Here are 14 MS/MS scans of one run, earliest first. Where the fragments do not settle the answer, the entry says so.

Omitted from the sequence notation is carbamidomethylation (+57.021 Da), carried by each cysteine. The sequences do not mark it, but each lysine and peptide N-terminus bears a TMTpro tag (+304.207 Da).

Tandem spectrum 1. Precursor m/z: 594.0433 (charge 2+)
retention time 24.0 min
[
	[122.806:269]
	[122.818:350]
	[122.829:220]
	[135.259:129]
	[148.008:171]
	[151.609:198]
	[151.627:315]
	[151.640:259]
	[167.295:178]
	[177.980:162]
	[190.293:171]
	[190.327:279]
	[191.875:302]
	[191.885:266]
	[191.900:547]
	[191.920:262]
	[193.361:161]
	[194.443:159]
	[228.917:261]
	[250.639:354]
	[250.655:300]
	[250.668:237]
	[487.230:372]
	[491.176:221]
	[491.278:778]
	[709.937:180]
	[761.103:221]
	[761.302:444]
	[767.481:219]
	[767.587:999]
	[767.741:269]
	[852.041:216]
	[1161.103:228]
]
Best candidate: not identified
Observed mass: 1186.072 Da

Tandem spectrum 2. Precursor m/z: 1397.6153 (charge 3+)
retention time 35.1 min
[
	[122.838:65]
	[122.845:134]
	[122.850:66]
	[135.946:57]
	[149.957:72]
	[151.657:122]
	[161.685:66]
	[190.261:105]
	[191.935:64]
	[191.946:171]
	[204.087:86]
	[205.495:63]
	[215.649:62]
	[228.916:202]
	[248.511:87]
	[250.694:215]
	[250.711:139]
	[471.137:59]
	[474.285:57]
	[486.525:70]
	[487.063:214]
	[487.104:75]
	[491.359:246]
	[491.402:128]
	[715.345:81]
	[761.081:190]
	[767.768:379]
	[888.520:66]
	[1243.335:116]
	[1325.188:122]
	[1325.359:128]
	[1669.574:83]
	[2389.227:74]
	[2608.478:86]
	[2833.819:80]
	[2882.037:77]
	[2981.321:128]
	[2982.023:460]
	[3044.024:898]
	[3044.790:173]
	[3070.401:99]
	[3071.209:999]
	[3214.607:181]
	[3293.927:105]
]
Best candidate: no reliable match
Observed mass: 4189.824 Da

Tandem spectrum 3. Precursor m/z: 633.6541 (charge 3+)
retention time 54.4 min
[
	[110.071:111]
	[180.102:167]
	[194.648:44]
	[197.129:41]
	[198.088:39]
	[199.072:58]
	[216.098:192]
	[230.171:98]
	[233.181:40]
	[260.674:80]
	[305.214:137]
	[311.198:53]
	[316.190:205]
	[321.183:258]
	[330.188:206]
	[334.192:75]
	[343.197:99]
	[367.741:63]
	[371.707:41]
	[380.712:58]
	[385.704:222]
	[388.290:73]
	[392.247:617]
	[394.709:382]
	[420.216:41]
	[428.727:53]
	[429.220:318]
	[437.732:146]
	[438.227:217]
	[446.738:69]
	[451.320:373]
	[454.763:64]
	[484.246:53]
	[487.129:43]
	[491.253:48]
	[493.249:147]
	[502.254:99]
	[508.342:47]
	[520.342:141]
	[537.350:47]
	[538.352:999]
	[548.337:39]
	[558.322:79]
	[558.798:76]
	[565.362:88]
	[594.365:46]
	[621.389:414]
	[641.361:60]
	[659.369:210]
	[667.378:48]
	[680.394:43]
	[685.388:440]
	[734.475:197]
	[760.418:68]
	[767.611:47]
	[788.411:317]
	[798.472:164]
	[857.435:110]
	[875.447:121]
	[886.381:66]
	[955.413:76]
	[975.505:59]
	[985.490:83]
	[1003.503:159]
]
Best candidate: SPS[Phospho]TESQLM[Oxidation]SK
Estimated probability: 70%
Not ruled out: SPST[Phospho]ESQLM[Oxidation]SK (25%)
Observed mass: 1897.940 Da
Peak annotations under the best match:
internal SQ-H2O: 198.088
internal SQ: 216.098
y2-H2O++: 260.674
tag ion: 305.214
y3-CH4SO++: 311.198
y3-H2O++: 334.192
y3++: 343.197
b1: 392.247
y1: 451.320
y5-H2O++: 454.763
y2-H2O: 520.342
y2: 538.352
b3-H3PO4: 558.322
y3-CH4SO: 621.389
b4-H3PO4: 659.369
y3-H2O: 667.378
y3: 685.388
y4-CH4SO: 734.475
b5-H3PO4: 788.411
y4: 798.472
b6-H3PO4: 875.447
b5: 886.381
b6-H2O: 955.413
b7-H3PO4: 1003.503

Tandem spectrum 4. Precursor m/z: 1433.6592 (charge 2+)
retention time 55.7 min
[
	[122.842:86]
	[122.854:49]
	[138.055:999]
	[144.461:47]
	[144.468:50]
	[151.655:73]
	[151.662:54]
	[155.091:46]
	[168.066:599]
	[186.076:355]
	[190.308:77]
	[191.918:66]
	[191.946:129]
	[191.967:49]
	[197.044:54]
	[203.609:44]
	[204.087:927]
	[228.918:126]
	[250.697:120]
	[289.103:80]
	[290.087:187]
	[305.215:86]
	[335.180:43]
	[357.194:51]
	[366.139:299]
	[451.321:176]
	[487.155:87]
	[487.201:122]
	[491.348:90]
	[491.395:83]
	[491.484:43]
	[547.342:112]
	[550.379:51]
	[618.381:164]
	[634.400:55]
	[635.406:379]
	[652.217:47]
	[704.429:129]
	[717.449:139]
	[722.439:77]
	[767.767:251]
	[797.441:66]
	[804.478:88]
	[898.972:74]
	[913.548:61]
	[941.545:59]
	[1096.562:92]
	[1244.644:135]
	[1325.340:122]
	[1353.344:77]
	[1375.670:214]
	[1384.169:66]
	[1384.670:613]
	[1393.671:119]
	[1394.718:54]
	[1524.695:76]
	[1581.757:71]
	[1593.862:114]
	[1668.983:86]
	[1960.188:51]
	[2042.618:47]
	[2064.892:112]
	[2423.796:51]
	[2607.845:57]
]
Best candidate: LEAVSHTSDMHCGYGDS[Phospho]PSK
Estimated probability: 99%
Mods: phosphorylation on S17; Theoretical neutral mass: 2865.2960 Da; Error: +2.7 ppm; Observed mass: 2865.304 Da
Peak annotations:
tag ion: 305.215
y1: 451.321
b2: 547.342
b3: 618.381
y3: 635.406
y4-H3PO4: 704.429
b4: 717.449
b5: 804.478
a6: 913.548
b6: 941.545
y8-H3PO4: 1096.562
b9: 1244.644
b10: 1375.670
p-H3PO4++: 1384.670
y10-H3PO4: 1393.671
y11-H3PO4: 1524.695
b16: 2064.892

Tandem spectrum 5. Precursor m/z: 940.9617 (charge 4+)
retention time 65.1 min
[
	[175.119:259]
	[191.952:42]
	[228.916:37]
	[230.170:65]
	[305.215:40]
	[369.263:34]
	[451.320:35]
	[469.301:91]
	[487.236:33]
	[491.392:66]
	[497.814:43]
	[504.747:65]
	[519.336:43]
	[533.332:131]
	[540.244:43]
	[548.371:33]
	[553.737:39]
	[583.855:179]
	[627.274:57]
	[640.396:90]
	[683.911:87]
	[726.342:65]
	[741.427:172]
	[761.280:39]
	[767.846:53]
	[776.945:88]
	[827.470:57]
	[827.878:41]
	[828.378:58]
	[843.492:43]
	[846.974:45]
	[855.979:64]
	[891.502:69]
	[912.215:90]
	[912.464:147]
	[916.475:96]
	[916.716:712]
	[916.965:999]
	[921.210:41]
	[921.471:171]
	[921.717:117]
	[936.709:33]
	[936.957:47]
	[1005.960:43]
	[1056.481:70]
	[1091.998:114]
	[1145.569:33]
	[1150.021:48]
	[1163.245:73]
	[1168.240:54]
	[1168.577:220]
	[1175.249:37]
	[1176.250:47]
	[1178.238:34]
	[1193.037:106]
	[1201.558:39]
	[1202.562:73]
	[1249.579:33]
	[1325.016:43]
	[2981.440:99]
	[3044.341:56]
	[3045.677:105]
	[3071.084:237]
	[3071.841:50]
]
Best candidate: KAEGATLSNATGAVESTSQAGDRGS[Phospho]VSSYDR
Estimated probability: 98%
Mods: phosphorylation on S25; Theoretical neutral mass: 3759.8198 Da; Error: -0.6 ppm; Observed mass: 3759.818 Da
Peak annotations:
y1: 175.119
tag ion: 305.215
b1++: 369.263
b3++: 469.301
b4++: 497.814
y9-H3PO4++: 504.747
b5++: 533.332
y4: 540.244
y9++: 553.737
b6++: 583.855
y5: 627.274
b7++: 640.396
b8++: 683.911
y6: 726.342
y16-H3PO4++: 827.878
y16-H3PO4++ isotope: 828.378
b12-NH3++: 846.974
p-H3PO4++++: 916.475
p-NH3++++: 936.709
p-NH3++++ isotope: 936.957
y20-H3PO4++: 1005.960
y21-H3PO4++: 1056.481
y22-H3PO4++: 1091.998

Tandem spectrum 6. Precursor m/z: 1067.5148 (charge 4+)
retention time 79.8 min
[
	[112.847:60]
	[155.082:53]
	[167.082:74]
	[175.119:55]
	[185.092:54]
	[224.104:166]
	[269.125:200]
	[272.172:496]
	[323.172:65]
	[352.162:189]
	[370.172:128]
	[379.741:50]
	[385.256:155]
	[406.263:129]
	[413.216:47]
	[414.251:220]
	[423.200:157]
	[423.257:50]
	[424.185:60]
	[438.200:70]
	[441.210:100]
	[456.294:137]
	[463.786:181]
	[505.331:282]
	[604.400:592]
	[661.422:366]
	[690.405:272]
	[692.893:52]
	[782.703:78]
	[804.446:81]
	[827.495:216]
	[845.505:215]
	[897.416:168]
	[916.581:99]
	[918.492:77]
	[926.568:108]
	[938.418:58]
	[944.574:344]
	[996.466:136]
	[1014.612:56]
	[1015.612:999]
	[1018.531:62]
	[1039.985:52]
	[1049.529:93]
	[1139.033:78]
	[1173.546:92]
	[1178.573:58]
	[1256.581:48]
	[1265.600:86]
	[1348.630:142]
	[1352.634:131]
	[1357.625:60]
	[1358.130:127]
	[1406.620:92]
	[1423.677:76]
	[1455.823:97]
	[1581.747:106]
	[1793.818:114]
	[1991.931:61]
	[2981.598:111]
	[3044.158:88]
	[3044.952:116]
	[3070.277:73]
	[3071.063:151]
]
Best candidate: TVVGPSVAPGNTAPSPSS[Phospho]PTSPTPDGTASSEMNNPHAIPR
Estimated probability: 80%
Not ruled out: TVVGPSVAPGNTAPS[Phospho]PSSPTSPTPDGTASSEMNNPHAIPR (15%)
Observed mass: 4266.030 Da
Peak annotations under the best match:
internal GP: 155.082
internal PS-H2O: 167.082
y1: 175.119
internal PS: 185.092
internal PGN: 269.125
y2: 272.172
internal PGNT: 370.172
y3: 385.256
b1: 406.263
internal PGNTA: 441.210
y4: 456.294
b2: 505.331
b3: 604.400
b4: 661.422
y6: 690.405
y7: 804.446
b6-H2O: 827.495
b6: 845.505
y17++: 897.416
a7: 916.581
y8: 918.492
b7-H2O: 926.568
b7: 944.574
y19++: 996.466
b8: 1015.612
y20++: 1039.985
y9: 1049.529
y22++: 1139.033
y23-H3PO4++: 1173.546
y10: 1178.573
y11: 1265.600
y12: 1352.634
y27-H3PO4++: 1357.625
y27-H3PO4++ isotope: 1358.130
y27++: 1406.620
y13: 1423.677
b13: 1455.823
y15: 1581.747
y17: 1793.818
y19: 1991.931

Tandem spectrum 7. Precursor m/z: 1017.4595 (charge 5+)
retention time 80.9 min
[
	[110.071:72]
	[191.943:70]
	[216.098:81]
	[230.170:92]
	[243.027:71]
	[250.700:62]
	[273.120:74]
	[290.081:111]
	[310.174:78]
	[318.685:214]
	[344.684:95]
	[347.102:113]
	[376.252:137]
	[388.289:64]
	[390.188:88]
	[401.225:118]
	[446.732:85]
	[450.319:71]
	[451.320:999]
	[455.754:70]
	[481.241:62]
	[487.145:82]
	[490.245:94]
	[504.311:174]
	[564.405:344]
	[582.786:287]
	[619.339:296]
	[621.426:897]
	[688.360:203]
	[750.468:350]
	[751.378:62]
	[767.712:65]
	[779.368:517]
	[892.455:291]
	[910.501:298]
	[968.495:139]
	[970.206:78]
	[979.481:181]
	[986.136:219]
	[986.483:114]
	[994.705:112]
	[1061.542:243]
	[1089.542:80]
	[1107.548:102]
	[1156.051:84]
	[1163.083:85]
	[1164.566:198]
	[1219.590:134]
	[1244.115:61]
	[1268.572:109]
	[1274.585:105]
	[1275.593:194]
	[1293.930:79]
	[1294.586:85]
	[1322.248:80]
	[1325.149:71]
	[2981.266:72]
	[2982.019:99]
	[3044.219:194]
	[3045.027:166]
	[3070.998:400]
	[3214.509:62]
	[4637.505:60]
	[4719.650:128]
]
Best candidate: AQDCISQGPSPTPTHGYAHQPPLMHS[Phospho]ESMEEDCLCEGLK
Estimated probability: 40%
Not ruled out: AQDCISQGPSPTPTHGYAHQPPLMHSES[Phospho]MEEDCLCEGLK (40%)
Observed mass: 5082.261 Da
Peak annotations under the best match:
Imm-H: 110.071
internal SQ: 216.098
internal SQG: 273.120
internal CE: 290.081
internal CEG: 347.102
b1: 376.252
y1: 451.320
y5++: 455.754
b2: 504.311
y2: 564.405
b3: 619.339
y3: 621.426
y4: 750.468
a4: 751.378
b4: 779.368
b5: 892.455
y5: 910.501
b6: 979.481
b7-H2O: 1089.542
b7: 1107.548
b8: 1164.566
b20++: 1219.590
y19-H3PO4++: 1274.585

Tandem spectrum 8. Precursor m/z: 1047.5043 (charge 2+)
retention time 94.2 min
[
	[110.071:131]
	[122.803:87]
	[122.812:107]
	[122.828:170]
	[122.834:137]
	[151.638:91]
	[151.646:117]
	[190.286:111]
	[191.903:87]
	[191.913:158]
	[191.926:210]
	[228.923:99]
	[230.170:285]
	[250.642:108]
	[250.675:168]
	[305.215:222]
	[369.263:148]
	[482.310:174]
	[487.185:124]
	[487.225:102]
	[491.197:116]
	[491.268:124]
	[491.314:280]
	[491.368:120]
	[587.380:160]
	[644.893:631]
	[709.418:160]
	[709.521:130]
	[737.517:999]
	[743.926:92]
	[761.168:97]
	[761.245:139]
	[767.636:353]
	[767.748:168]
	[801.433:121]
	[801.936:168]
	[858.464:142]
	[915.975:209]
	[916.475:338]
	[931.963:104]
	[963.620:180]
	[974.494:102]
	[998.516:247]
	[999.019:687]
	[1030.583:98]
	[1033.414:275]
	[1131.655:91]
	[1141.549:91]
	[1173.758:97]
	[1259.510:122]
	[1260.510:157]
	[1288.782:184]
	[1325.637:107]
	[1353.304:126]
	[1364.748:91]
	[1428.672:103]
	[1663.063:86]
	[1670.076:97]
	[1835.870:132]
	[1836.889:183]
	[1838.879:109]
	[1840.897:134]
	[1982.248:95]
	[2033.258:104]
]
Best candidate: KPEPLDES[Phospho]DNDF
Estimated probability: 98%
Mods: phosphorylation on S8; Theoretical neutral mass: 2092.9851 Da; Error: +4.3 ppm; Observed mass: 2092.994 Da
Peak annotations:
tag ion: 305.215
b6++: 644.893
b7++: 709.418
a1: 709.521
b1: 737.517
b8-H3PO4++: 743.926
b9-H3PO4++: 801.433
b9-H3PO4++ isotope: 801.936
b10-H3PO4++: 858.464
b11-H3PO4++: 915.975
b11-H3PO4++ isotope: 916.475
b3: 963.620
p-H3PO4++: 998.516
y9-H3PO4: 1033.414
b5: 1173.758
y11-H3PO4: 1259.510
y11-H3PO4 isotope: 1260.510
b6: 1288.782

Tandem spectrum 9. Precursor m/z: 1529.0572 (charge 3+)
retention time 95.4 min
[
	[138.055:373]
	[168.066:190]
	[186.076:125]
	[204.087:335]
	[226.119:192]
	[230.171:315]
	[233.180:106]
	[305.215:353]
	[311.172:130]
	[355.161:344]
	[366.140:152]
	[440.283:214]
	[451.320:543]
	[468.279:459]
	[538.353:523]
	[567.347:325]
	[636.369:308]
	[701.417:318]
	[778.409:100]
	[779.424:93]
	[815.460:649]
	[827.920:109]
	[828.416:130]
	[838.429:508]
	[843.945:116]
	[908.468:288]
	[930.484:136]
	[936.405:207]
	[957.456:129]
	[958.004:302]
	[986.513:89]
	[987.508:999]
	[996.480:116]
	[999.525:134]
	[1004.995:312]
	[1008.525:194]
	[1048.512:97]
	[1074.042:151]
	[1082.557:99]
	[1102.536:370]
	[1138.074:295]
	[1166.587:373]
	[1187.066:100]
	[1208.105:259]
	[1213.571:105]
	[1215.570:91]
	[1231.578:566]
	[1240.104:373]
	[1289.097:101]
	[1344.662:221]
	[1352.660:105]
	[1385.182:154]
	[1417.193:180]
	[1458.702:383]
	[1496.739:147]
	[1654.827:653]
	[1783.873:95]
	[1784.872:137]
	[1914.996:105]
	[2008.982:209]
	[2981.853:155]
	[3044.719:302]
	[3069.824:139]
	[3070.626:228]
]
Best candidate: YVS[Phospho]SDGTEKEEVTMQGM[Oxidation]PQEPVNIEDGDNYSK
Estimated probability: 75%
Not ruled out: YVSS[Phospho]DGTEKEEVTMQGM[Oxidation]PQEPVNIEDGDNYSK (20%)
Observed mass: 4584.150 Da
Peak annotations under the best match:
internal PQ: 226.119
tag ion: 305.215
internal PVN: 311.172
internal PQE: 355.161
a1: 440.283
y1: 451.320
b1: 468.279
y2: 538.353
b2: 567.347
b3-H3PO4: 636.369
y3: 701.417
b9-H3PO4++: 779.424
y4: 815.460
y12++: 827.920
b9++: 828.416
b5-H3PO4: 838.429
b10-H3PO4++: 843.945
b11-H3PO4++: 908.468
y5: 930.484
b5: 936.405
b11++: 957.456
b12-H3PO4++: 958.004
y6: 987.508
y15++: 1004.995
b13-H3PO4++: 1008.525
b13-H2O++: 1048.512
b14-H3PO4++: 1074.042
y7: 1102.536
b15-H3PO4++: 1138.074
b16-H3PO4++: 1166.587
b15++: 1187.066
y8-H2O: 1213.571
b16++: 1215.570
y8: 1231.578
b17-H3PO4++: 1240.104
b17++: 1289.097
y9: 1344.662
b19-H3PO4++: 1352.660
b20-H3PO4++: 1417.193
y10: 1458.702
y12: 1654.827
y13: 1783.873
b10: 1784.872
b12-H3PO4: 1914.996
y15: 2008.982

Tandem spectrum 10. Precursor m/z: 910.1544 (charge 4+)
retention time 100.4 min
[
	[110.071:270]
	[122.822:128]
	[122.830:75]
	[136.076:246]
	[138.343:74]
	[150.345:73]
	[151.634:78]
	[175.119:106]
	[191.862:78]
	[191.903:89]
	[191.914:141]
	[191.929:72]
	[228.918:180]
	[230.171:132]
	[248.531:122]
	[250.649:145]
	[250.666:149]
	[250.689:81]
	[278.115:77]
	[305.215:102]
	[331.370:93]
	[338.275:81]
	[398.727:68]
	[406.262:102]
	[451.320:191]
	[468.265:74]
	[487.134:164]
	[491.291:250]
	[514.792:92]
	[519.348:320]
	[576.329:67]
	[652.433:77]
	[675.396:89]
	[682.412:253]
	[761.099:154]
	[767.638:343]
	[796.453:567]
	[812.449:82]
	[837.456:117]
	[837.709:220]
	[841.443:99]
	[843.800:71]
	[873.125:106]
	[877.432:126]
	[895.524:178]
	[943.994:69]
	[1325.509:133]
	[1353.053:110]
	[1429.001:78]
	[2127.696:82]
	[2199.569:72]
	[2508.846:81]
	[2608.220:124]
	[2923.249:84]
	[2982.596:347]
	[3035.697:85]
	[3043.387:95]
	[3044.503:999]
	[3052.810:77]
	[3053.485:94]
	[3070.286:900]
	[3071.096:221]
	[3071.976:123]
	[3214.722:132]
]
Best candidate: TLYNVEEEDNTPSTHFS[Phospho]PPSS[Phospho]PSM[Oxidation]VVHR
Estimated probability: 20%
Not ruled out: TLYNVEEEDNT[Phospho]PSTHFS[Phospho]PPSSPSM[Oxidation]VVHR (10%); TLYNVEEEDNTPSTHFSPPS[Phospho]S[Phospho]PSM[Oxidation]VVHR (10%); TLYNVEEEDNTPS[Phospho]THFS[Phospho]PPSSPSM[Oxidation]VVHR (5%)
Observed mass: 3636.588 Da
Peak annotations under the best match:
Imm-H: 110.071
Imm-Y: 136.076
y1: 175.119
tag ion: 305.215
b1: 406.262
b2: 519.348
b3: 682.412
b4: 796.453
y7: 841.443
b5: 895.524

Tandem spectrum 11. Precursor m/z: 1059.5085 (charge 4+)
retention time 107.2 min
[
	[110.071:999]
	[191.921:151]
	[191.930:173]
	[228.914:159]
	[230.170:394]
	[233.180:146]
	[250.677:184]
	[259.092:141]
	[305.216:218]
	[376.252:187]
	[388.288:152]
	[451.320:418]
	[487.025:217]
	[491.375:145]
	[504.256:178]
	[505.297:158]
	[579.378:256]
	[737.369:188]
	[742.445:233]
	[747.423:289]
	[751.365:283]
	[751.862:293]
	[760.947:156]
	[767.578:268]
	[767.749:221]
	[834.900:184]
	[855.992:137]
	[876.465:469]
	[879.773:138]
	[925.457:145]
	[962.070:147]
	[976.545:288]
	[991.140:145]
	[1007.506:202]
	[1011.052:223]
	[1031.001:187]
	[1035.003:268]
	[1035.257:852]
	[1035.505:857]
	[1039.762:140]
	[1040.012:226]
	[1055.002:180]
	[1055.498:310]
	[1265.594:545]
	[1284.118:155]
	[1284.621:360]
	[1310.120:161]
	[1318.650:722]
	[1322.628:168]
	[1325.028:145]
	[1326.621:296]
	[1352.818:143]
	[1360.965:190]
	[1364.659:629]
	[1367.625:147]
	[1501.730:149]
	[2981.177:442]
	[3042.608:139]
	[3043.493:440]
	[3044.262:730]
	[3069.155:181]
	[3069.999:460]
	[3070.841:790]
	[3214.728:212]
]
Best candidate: AELEEMEEVHPS[Phospho]DEEEEETKAESFYQK
Estimated probability: 50%
Not ruled out: AELEEMEEVHPSDEEEEET[Phospho]KAESFYQK (35%)
Observed mass: 4234.005 Da
Peak annotations under the best match:
Imm-H: 110.071
tag ion: 305.216
b1: 376.252
y1: 451.320
b2: 505.297
y2: 579.378
y3: 742.445
b4: 747.423
b10++: 751.365
b10++ isotope: 751.862
b5: 876.465
y5: 976.545
b6: 1007.506
p-H3PO4++++: 1035.003
p-H3PO4++++ isotope: 1035.257
p-H3PO4++++ 2nd isotope: 1035.505
p-H2O++++: 1055.002
b8: 1265.594
y16-H2O++: 1310.120
y17-H3PO4++: 1318.650
b9: 1364.659
y17++: 1367.625
b10: 1501.730

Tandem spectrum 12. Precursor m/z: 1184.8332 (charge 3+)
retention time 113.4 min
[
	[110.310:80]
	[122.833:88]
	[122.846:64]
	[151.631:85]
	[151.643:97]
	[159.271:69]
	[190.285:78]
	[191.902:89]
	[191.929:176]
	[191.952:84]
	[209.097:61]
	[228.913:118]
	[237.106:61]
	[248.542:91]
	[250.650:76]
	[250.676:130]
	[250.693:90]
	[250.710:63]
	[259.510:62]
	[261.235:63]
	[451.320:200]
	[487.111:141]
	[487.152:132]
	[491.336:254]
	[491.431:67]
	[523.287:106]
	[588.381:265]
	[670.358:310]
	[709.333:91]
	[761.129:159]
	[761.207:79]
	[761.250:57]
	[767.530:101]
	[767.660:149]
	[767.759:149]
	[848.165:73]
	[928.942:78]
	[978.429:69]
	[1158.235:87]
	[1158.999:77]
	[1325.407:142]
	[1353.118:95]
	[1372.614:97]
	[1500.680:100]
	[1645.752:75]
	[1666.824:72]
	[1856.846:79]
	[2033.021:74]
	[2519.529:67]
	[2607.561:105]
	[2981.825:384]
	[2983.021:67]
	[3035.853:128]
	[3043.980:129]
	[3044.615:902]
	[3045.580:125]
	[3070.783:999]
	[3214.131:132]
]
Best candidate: SMFPSCEGTAQPLDNS[Phospho]MGDS[Phospho]DCLHK
Estimated probability: 75%
Not ruled out: SMFPS[Phospho]CEGTAQPLDNS[Phospho]MGDSDCLHK (5%)
Observed mass: 3551.478 Da
Peak annotations under the best match:
y1: 451.320
b2: 523.287
y2: 588.381
b3: 670.358
b10: 1372.614
b11: 1500.680

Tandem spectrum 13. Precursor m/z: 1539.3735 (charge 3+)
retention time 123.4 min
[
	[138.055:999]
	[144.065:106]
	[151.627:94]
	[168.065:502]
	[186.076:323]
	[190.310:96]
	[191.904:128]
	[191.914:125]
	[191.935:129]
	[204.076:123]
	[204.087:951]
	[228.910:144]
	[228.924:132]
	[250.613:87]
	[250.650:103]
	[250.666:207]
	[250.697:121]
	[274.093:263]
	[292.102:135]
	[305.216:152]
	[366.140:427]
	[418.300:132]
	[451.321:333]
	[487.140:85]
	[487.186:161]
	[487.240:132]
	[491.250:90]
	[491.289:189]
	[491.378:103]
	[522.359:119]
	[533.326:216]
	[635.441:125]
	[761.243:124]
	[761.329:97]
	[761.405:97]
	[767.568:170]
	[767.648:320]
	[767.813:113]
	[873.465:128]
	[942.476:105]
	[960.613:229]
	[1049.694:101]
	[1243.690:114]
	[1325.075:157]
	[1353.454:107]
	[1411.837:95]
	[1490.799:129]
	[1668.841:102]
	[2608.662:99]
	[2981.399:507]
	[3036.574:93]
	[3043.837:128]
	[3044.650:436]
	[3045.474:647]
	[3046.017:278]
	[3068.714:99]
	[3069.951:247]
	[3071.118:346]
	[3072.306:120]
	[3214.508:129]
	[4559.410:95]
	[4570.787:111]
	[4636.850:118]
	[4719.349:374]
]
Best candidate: IDEPNT[Phospho]PYHNM[Oxidation]IGDDEDAYSDSEGNEVM[Oxidation]TPDILAK
Estimated probability: 30%
Not ruled out: IDEPNTPY[Phospho]HNM[Oxidation]IGDDEDAYSDSEGNEVM[Oxidation]TPDILAK (15%); IDEPNTPYHNM[Oxidation]IGDDEDAYSDSEGNEVM[Oxidation]T[Phospho]PDILAK (5%)
Observed mass: 4615.099 Da
Peak annotations under the best match:
tag ion: 305.216
b1: 418.300
y1: 451.321
y2: 522.359
b2: 533.326
y3: 635.441
b5: 873.465
y6: 960.613

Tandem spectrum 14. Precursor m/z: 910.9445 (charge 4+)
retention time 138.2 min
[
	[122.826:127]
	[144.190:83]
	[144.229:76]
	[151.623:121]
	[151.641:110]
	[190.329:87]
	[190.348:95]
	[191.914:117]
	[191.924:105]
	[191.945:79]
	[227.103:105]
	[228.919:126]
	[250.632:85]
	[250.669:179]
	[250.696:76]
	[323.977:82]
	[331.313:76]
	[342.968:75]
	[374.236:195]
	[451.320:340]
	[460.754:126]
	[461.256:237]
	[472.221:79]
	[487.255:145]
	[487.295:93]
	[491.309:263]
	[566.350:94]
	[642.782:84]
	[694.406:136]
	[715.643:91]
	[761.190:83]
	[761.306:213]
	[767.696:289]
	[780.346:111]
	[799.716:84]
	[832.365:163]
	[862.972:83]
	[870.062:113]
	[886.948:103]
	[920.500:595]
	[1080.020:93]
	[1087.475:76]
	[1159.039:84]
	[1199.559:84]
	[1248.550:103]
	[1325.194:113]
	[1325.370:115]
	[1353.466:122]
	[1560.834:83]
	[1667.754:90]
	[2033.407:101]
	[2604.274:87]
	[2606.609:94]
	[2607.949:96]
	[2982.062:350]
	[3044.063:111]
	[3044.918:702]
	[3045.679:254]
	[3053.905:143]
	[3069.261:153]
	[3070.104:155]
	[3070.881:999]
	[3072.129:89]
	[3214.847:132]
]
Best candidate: not identified
Observed mass: 3639.749 Da

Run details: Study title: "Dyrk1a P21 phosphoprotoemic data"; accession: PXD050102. Derived from Mus musculus. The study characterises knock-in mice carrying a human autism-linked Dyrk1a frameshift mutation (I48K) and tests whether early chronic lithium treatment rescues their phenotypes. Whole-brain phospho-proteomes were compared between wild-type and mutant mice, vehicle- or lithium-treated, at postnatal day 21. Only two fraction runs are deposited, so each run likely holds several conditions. Sample details: material: whole brain; time: postnatal day 21; extract: phosphopeptide immunoaffinity enrichment. The digestion used trypsin. Recorded with HCD fragmentation (instrument: Orbitrap Fusion).